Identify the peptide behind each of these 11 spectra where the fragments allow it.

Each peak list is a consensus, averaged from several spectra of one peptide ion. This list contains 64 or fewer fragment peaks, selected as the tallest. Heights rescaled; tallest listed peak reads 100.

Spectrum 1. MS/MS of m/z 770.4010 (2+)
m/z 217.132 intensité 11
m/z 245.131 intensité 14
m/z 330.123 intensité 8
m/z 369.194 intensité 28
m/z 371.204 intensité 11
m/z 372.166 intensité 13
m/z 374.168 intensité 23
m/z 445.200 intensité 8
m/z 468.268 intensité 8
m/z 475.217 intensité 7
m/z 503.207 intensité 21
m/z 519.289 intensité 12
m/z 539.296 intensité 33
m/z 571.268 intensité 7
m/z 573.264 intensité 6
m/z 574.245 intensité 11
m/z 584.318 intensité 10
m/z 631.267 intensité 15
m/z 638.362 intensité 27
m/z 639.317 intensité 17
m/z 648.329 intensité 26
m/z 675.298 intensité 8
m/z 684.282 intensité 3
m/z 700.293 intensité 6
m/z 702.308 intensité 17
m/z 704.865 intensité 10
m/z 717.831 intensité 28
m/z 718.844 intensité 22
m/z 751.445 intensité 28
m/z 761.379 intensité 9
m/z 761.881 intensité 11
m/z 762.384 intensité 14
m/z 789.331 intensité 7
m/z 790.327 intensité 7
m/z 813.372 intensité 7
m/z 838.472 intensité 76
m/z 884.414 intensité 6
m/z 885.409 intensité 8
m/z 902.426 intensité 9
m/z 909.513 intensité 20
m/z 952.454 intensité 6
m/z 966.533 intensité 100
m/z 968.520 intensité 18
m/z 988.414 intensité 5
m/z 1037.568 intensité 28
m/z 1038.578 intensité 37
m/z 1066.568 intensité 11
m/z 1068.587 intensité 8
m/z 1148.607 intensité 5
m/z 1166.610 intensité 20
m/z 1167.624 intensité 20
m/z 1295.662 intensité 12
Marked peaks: a2 = 217.13; b2 = 245.13; internal EEA = 330.12; y3 = 369.19; internal LEE = 372.17; b3 = 374.17; a4 = 475.22; b4 = 503.21; y11(2+) = 519.29; y5 = 539.30; b5 = 574.25; b6 = 631.27; y6 = 638.36; y13-H2O(2+) = 639.32; y13(2+) = 648.33; b7 = 702.31; y14(2+) = 704.87; y7 = 751.45; p-H2O(2+) = 761.38; p-NH3(2+) = 761.88; p-NH3(2+)+i = 762.38; b8 = 789.33; b8+i = 790.33; y8 = 838.47; b9-H2O = 884.41; b9 = 902.43; y9 = 909.51; y10 = 966.53; y11 = 1037.57; y12-H2O = 1148.61; y12 = 1166.61; y12+i = 1167.62; y13 = 1295.66
Putative peptide: MLEEAGASLVAVHGR 99%
Monoisotopic mass: 1538.7875 Da

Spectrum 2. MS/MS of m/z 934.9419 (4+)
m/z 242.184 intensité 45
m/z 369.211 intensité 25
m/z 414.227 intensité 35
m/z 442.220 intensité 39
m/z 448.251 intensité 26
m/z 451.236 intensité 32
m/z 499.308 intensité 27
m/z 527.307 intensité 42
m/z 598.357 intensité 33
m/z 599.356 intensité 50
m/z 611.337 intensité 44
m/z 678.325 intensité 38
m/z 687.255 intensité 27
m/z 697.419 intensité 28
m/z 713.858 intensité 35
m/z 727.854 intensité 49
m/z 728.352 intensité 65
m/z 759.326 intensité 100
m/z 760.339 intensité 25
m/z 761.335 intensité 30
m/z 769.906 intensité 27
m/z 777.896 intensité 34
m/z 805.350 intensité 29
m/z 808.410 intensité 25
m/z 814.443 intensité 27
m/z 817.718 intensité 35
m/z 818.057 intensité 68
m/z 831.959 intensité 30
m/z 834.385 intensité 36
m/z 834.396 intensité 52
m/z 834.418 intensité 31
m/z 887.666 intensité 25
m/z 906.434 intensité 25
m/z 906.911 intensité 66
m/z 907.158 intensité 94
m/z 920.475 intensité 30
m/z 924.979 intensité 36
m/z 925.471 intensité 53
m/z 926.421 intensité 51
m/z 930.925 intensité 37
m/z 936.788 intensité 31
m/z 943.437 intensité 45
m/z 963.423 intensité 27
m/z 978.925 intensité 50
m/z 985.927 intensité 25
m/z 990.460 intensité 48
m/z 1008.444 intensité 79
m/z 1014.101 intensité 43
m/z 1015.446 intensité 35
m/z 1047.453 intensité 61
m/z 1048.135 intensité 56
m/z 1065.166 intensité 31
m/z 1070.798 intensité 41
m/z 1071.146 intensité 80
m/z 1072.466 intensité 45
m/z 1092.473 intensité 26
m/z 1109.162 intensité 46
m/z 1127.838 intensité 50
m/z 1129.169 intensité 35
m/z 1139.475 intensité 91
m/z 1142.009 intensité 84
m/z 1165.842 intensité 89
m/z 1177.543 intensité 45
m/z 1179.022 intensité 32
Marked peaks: b2 = 242.18; b8-NH3(2+) = 369.21; b4 = 414.23; b5 = 527.31; b6 = 598.36; b7 = 697.42; b14(2+) = 727.85; b14(2+)+i = 728.35; y12(2+) = 805.35; b23(3+) = 817.72; b23(3+)+i = 818.06; y6 = 834.40; y8-H2O = 990.46; y8 = 1008.44; y26(3+) = 1014.10; y28(3+) = 1070.80; y28(3+)+i = 1071.15; y18(2+) = 1092.47; y9 = 1139.48; y19(2+) = 1142.01; y31(3+) = 1165.84; y20(2+) = 1177.54
Putative peptide: LKDGLAVGC(cam)AFNHAVLDGTSTWHFMSSWAELC(cam)R 90%
Monoisotopic mass: 3735.7385 Da

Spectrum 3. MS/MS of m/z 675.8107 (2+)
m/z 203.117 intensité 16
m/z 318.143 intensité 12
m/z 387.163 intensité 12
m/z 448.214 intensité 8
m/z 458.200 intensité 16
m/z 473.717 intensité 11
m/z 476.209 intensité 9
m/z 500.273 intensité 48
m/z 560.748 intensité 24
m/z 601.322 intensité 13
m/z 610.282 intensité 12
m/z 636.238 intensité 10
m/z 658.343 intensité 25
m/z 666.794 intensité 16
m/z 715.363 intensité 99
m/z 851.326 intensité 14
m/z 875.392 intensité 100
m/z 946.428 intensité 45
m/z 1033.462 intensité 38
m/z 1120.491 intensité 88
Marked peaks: a2 = 203.12; b3 = 318.14; b4-H2O = 387.16; a5 = 448.21; b5-H2O = 458.20; y9(2+) = 473.72; b5 = 476.21; y4 = 500.27; y11(2+) = 560.75; y5 = 601.32; y12(2+) = 610.28; b6 = 636.24; y6 = 658.34; p-H2O(2+) = 666.79; y7 = 715.36; b9 = 851.33; y8 = 875.39; y9 = 946.43; y10 = 1033.46; y11 = 1120.49
Putative peptide: MVSSAC(cam)GGTPLDR 99%
Monoisotopic mass: 1349.6068 Da

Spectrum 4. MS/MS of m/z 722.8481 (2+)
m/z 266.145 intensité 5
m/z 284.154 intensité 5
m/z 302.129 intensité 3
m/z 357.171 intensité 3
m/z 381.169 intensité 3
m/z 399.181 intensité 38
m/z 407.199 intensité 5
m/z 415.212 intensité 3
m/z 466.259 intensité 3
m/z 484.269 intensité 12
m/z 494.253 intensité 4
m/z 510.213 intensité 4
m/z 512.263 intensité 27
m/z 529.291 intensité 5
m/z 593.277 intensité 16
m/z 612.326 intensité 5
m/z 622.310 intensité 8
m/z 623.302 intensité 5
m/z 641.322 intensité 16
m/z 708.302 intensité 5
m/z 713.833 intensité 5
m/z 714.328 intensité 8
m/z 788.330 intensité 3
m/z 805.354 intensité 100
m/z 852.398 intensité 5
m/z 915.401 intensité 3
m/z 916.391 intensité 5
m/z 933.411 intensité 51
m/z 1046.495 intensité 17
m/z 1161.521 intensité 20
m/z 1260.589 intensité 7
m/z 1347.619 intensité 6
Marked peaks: b3-H2O = 266.15; b3 = 284.15; internal SVD = 302.13; internal DIQ = 357.17; b4-H2O = 381.17; b4 = 399.18; y3 = 407.20; internal SVDI = 415.21; a5 = 484.27; b5-H2O = 494.25; b5 = 512.26; y4 = 593.28; b6-H2O = 622.31; b6-NH3 = 623.30; y5 = 708.30; p-H2O(2+) = 713.83; p-NH3(2+) = 714.33; y6-NH3 = 788.33; y6 = 805.35; b8 = 852.40; y7-H2O = 915.40; y7-NH3 = 916.39; y7 = 933.41; y8 = 1046.50; y9 = 1161.52; y10 = 1260.59; y11 = 1347.62
Putative peptide: PSVDIQPDWTMR 99%
Monoisotopic mass: 1443.6816 Da

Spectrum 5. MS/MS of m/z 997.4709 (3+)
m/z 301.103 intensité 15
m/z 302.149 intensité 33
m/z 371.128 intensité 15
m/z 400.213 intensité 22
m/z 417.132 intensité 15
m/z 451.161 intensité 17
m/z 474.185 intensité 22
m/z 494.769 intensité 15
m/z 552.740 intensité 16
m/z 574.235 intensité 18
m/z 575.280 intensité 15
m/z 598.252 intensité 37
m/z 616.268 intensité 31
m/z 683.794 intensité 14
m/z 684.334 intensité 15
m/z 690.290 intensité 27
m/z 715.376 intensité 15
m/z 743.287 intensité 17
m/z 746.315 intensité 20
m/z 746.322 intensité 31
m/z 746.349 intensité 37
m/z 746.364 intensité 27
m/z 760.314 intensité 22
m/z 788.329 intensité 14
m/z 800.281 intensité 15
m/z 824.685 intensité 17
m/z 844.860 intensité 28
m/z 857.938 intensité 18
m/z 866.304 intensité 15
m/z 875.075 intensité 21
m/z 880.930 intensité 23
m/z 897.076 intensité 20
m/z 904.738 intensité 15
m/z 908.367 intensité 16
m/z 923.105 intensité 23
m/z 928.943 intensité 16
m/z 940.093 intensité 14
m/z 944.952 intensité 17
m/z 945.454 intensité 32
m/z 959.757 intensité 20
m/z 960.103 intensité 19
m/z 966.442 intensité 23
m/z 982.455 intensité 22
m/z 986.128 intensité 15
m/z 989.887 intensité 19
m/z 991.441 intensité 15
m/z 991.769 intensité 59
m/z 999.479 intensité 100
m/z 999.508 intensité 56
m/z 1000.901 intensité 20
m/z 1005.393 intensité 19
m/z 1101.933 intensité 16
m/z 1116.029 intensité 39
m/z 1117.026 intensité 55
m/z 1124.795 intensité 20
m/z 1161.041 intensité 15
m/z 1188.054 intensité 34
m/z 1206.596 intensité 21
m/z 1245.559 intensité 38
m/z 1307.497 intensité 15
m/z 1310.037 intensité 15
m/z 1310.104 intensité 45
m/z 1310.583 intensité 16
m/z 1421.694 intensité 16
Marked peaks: b3 = 302.15; b6-H2O = 598.25; b6 = 616.27; b8-NH3 = 743.29; b8 = 760.31; y26(3+) = 897.08; y17(2+) = 944.95; y17(2+)+i = 945.45; y28(3+) = 959.76; y28(3+)+i = 960.10; y21(2+) = 1116.03; y23(2+) = 1188.05; y24(2+) = 1245.56
Putative peptide: LMGAQDGSGDAVEQDVASSNAHC(cam)VAFLIK 60%

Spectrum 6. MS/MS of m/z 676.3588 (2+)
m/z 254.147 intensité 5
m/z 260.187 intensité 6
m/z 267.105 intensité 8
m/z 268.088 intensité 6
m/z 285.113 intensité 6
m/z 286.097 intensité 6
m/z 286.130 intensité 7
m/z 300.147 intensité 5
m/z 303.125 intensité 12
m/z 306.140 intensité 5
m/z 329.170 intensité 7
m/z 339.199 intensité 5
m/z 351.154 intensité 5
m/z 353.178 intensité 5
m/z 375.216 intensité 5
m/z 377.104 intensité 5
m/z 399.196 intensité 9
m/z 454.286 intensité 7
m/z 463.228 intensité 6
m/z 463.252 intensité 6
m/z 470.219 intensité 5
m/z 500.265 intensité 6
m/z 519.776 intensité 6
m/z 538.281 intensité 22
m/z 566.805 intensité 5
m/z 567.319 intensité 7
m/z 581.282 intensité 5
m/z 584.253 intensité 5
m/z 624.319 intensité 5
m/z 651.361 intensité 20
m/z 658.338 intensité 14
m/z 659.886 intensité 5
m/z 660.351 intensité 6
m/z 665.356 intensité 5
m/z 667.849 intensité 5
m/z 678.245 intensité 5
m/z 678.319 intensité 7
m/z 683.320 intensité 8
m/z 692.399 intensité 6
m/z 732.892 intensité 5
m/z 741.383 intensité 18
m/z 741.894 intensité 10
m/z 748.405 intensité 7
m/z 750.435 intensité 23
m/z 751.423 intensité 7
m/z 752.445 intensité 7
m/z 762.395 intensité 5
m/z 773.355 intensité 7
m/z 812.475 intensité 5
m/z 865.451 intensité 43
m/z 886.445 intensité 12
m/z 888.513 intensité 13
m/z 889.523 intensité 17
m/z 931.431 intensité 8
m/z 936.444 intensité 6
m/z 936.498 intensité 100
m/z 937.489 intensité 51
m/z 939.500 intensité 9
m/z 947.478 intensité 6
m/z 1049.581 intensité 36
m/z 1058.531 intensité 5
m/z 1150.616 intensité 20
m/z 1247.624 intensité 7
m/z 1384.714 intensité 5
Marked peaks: y2 = 260.19; b3-H2O = 285.11; b3-NH3 = 286.10; internal IAD = 300.15; b3 = 303.13; y3 = 375.22; b5-NH3 = 470.22; y4 = 538.28; y10-H2O(2+) = 566.81; b6-H2O = 584.25; y5 = 651.36; p-NH3(2+) = 667.85; b7-H2O = 683.32; y6 = 750.44; y7 = 865.45; y8 = 936.50; y8+i = 937.49; y9 = 1049.58; y10 = 1150.62
Putative peptide: NSTIADVIYDLK 99%
Monoisotopic mass: 1350.7031 Da

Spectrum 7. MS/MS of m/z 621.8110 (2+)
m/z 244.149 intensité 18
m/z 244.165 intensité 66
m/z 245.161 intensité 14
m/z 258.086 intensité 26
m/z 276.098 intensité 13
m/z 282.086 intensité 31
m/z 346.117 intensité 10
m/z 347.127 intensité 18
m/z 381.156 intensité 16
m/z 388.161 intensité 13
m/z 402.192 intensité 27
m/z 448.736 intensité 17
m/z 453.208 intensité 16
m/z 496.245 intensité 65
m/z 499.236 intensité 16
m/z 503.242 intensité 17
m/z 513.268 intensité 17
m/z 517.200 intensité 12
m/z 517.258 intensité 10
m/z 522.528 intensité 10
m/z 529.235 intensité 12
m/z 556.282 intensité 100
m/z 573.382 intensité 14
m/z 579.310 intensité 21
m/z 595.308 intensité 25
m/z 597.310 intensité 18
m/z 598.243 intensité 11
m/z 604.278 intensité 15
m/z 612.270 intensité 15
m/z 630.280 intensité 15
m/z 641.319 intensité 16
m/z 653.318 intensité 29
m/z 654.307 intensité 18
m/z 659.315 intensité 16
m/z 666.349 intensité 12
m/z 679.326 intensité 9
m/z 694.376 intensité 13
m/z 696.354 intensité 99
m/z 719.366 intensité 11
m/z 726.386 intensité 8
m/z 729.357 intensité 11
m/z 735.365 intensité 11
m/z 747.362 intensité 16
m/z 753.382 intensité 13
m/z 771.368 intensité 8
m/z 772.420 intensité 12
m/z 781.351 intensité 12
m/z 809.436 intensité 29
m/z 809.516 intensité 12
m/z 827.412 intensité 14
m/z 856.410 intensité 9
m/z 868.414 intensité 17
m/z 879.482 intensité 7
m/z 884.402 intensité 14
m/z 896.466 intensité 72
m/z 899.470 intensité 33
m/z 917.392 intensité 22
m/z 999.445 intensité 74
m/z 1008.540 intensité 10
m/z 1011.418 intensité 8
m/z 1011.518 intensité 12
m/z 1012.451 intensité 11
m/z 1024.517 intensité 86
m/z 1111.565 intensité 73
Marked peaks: y2 = 244.17; b3-H2O = 258.09; b3 = 276.10; b4 = 347.13; y8(2+) = 448.74; y4 = 496.25; b6-H2O = 529.24; y11(2+) = 556.28; y5 = 595.31; b7-H2O = 630.28; y6-NH3 = 679.33; y6 = 696.35; a8 = 719.37; b8-H2O = 729.36; b8 = 747.36; y7 = 809.44; a9 = 856.41; b9 = 884.40; y8 = 896.47; b10 = 999.45; y10 = 1024.52; y11 = 1111.57
Putative peptide: MSGASITVHDPK 99%
Monoisotopic mass: 1241.6074 Da

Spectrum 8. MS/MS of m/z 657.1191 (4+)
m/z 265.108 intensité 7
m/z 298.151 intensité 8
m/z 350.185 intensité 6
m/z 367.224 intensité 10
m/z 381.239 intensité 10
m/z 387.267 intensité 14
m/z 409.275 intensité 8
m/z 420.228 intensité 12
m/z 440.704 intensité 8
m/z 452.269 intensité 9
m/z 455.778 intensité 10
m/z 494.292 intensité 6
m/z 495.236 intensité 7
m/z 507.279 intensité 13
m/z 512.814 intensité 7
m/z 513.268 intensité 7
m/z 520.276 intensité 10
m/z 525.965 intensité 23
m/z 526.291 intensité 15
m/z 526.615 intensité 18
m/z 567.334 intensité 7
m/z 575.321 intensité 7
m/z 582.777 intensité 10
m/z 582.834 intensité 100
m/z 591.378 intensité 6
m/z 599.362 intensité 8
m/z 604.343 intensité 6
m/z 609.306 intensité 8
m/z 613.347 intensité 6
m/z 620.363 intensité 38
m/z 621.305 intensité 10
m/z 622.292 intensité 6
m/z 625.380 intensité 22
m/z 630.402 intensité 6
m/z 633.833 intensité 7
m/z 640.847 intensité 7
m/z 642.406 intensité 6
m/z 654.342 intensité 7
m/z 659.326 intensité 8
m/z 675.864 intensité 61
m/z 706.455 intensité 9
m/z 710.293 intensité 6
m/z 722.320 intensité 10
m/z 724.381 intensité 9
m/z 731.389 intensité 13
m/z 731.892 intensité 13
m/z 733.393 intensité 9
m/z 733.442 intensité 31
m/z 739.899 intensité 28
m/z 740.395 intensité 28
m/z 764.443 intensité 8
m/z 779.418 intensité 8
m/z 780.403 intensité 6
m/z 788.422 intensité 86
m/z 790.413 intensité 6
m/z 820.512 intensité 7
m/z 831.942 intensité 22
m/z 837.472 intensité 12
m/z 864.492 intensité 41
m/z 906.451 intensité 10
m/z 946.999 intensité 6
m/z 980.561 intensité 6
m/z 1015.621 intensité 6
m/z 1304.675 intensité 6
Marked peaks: b4 = 381.24; y3 = 387.27; b5 = 452.27; internal PLGAPA = 507.28; y15(3+) = 525.97; y15(3+)+i = 526.29; y11(2+) = 582.83; y5 = 599.36; b7 = 620.36; y13(2+) = 675.86; y14-NH3(2+) = 731.39; y14-NH3(2+)+i = 731.89; b8 = 733.44; y14(2+) = 739.90; y14(2+)+i = 740.40; y15-H2O(2+) = 779.42; y15(2+) = 788.42; y16(2+) = 831.94; y7-NH3 = 837.47; b9 = 864.49; y18(2+) = 947.00
Putative peptide: LPLGAPALMVSPQADPAAAVRPDLVR 90%
Monoisotopic mass: 2624.4472 Da; Species: Zea mays

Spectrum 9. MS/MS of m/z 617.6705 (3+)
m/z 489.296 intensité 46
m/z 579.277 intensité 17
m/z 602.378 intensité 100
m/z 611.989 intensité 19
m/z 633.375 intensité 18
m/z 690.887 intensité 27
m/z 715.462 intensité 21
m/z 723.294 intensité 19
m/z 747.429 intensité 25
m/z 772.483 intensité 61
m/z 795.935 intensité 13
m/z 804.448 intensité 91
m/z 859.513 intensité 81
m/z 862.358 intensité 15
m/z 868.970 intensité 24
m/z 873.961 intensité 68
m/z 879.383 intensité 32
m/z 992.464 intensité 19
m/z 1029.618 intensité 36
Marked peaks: y4 = 489.30; y5 = 602.38; p-NH3(3+) = 611.99; y12(2+) = 633.38; y13(2+) = 690.89; y6 = 715.46; b6 = 723.29; y14(2+) = 747.43; y7 = 772.48; y15-NH3(2+) = 795.94; y15(2+) = 804.45; y8 = 859.51; b8-NH3 = 862.36; y16(2+) = 868.97; b8 = 879.38; b9 = 992.46; y10 = 1029.62
Putative peptide: NENIDHVGISGILTQLK 99%
Monoisotopic mass: 1849.9898 Da

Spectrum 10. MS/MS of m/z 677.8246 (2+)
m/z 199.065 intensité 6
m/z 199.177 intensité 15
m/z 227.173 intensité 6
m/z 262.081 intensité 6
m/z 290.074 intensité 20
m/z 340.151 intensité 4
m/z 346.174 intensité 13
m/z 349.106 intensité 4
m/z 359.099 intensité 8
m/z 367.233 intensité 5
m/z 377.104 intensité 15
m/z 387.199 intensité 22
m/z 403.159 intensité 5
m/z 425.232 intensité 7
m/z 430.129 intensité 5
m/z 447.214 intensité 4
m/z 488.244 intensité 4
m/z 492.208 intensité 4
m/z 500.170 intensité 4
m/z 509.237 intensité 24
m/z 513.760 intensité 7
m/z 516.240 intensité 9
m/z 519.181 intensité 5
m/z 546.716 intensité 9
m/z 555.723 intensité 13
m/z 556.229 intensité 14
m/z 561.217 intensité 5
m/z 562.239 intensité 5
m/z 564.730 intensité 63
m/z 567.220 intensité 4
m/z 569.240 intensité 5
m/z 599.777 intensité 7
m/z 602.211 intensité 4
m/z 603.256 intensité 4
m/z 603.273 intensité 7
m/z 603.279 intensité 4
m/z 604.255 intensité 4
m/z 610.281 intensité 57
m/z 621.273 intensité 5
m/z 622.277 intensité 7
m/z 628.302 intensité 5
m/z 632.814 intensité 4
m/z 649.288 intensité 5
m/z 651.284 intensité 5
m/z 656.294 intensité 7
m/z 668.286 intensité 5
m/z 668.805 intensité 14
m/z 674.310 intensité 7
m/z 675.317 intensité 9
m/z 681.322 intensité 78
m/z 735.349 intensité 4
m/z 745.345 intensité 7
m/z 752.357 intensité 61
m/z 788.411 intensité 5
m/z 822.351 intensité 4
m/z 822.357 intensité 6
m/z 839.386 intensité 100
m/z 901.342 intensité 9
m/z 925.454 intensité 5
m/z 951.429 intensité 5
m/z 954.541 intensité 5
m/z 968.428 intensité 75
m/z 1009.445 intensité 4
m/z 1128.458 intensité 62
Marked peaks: a2 = 199.18; b2 = 227.17; internal C(cam)E-CO = 262.08; internal C(cam)E = 290.07; y4 = 346.17; internal C(cam)ES-H2O = 359.10; internal C(cam)ES = 377.10; b3 = 387.20; internal LC(cam)E = 403.16; a4 = 488.24; y5-NH3 = 492.21; y5 = 509.24; b4 = 516.24; y11-H2O(2+) = 555.72; y11-H2O(2+)+i = 556.23; y11(2+) = 564.73; b5 = 603.28; y6 = 610.28; y12(2+) = 621.27; b6-H2O = 656.29; p-H2O(2+) = 668.81; b6 = 674.31; y7 = 681.32; b7 = 745.35; y8 = 752.36; y9-NH3 = 822.36; y9 = 839.39; y10 = 968.43; b9 = 1009.45; y11 = 1128.46
Putative peptide: LLC(cam)ESAATYGGGR 99%
Monoisotopic mass: 1353.6347 Da

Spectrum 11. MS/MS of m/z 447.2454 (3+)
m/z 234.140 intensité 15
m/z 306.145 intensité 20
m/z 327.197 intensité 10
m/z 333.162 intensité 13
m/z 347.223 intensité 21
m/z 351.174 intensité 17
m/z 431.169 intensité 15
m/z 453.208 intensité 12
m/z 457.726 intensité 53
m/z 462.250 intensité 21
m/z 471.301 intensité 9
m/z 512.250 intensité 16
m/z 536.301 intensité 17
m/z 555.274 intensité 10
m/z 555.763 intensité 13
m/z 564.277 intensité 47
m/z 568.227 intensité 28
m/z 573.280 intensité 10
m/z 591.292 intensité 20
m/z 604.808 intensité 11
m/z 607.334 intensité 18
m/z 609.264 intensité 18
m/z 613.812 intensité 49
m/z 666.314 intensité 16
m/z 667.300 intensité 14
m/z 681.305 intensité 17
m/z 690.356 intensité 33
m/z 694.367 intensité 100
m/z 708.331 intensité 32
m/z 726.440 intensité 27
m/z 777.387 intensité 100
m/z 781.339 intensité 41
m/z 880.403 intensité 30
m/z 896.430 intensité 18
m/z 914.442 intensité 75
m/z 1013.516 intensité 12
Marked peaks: y2 = 234.14; b3 = 327.20; y3 = 347.22; internal NVH = 351.17; internal SVED = 431.17; internal HSVE = 453.21; y8(2+) = 457.73; y4 = 462.25; y10-H2O(2+) = 555.27; y10-NH3(2+) = 555.76; y10(2+) = 564.28; y5-H2O = 573.28; y5 = 591.29; y11-H2O(2+) = 604.81; y11(2+) = 613.81; y6 = 690.36; y7 = 777.39; y8-H2O = 896.43; y8 = 914.44; y9 = 1013.52
Putative peptide: LVNVHSVEDLSK 99%
Monoisotopic mass: 1338.7143 Da

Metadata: The sample was prepared from Zea mays. Fragmentation = CID.